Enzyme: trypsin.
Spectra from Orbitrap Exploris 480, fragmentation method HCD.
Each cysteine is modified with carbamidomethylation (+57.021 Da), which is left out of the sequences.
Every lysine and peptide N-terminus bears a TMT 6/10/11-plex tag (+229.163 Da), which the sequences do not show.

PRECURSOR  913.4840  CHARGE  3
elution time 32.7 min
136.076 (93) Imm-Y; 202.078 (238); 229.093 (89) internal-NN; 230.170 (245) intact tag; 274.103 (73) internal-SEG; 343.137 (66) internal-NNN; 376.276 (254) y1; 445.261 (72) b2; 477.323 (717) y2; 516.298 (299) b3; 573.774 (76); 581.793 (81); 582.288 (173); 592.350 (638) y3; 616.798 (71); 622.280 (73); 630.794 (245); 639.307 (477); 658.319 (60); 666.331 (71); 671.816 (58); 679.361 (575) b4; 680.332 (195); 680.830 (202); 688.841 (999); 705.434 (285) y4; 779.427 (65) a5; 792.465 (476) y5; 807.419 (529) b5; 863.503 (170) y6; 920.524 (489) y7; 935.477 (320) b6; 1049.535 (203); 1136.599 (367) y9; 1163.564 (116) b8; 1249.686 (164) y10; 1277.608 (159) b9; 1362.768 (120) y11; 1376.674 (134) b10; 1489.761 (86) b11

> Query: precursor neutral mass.
(m/z − 1.00728) × 3 = 2737.430 Da.

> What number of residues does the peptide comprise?
21 residues in total.

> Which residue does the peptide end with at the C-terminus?
Lysine, i.e. K.

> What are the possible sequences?
TNAYQQNNNVLLSEGASIDTK 99%

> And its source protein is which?
Fe-S cluster assembly protein SufD (sufD, A0AAD1DYC4, Chryseobacterium indologenes), residues 337 to 357 (other genes whose proteins hold it: 1).

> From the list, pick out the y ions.
y1, y2, y3, y4, y5, y6, y7, y9, y10 and y11.

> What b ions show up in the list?
b2, b3, b4, b5, b6, b8, b9, b10 and b11.